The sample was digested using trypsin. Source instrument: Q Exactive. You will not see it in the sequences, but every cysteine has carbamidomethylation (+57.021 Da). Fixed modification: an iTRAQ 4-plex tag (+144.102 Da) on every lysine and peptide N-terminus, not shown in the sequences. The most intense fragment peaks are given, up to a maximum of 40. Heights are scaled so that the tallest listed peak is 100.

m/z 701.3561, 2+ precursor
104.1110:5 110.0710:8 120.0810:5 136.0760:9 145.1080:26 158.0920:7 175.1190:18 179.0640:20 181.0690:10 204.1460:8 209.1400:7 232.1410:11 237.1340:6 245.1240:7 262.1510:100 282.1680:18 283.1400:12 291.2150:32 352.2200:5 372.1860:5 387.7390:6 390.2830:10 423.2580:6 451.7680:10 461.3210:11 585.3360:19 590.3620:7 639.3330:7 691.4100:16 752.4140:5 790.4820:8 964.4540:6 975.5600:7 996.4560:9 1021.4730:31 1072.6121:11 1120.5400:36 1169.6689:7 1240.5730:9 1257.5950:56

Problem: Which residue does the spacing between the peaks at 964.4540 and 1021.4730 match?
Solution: The residue matching the gap of 57.0190 is glycine (G), residue mass 57.0215.

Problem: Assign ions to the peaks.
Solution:
- y1 +R, 175.1190
- y2 +S, 262.1510
- y8, 964.4540
- y9 +G, 1021.4730
- y10 +V, 1120.5400
- b1 +H, 282.1680
- b5, 639.3330
- b6 +L, 752.4140
- y1-NH3, 158.0920
- y2-NH3, 245.1240
- internal-GSNL, 372.1860
- Imm-H, 110.0710
- intact tag, 145.1080

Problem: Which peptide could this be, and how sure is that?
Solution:
1. HVGSNLCLDSR (99%)

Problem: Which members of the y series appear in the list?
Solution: y1, y2, y8, y9 and y10.

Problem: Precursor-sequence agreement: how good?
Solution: That is an error of +1.7 ppm, since the calculated m/z is 701.3549.